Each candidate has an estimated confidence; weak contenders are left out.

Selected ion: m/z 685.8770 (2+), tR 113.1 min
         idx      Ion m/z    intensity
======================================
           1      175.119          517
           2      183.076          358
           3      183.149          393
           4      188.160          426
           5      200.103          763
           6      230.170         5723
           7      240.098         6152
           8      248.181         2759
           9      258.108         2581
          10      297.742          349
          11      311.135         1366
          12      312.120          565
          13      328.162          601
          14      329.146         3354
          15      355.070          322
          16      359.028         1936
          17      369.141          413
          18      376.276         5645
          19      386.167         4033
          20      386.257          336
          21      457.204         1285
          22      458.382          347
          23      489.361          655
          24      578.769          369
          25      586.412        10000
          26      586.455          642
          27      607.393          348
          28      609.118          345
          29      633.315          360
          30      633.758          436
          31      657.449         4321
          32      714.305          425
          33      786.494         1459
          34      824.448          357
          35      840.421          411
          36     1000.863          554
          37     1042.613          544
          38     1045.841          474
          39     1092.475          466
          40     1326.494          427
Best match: [+42.0106]-SQAGAQEAPIK[+229.1629] [confident]
Modifications: acetylation on the N-terminus and a TMT 6/10/11-plex tag on K11
Elemental formula: C56[13C]4H100N15[15N]O20
Mass error: -0.7 ppm
Explained intensity: 79%
Protein match: Musculoskeletal embryonic nuclear protein 1 (MUSTN1, Q8IVN3)
Protein's organism: Homo sapiens
Order not fixed by the main ion series: S1-Q2
Peak labels: y1+ 376.276; y2+ 489.361; y3+ 586.412; y4+ 657.449; y5+ 786.494; y8+ 1042.613; b2+ 258.108; b3+ 329.146; b4+ 386.167; b5+ 457.204; b7+ 714.305; b2-H2O+ 240.098; b3-H2O+ 311.135; b3-NH3+ 312.120; b4-NH3+ 369.141; QA internal 200.103; QAGA internal 328.162; tag ion 230.170

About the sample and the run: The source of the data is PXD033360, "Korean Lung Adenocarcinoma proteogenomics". The sample analysed here came from Homo sapiens. Cryo-pulverized tissue lysed in 8 M urea, reduced, alkylated, LysC/trypsin digested, TMT 10-plex labelled, high-pH reversed-phase fractionated (24 fractions), nanoLC C18 50 cm, 180 min gradient, Q Exactive DDA HCD. Experimental condition: material: lung tissue; clinical group: never-smoker lung adenocarcinoma without EGFR or ALK alteration; extract: tryptic peptides, high-pH reversed-phase fraction, global proteome; fraction: 12. Digest: trypsin. MS2 spectra: HCD, acquired on Q Exactive.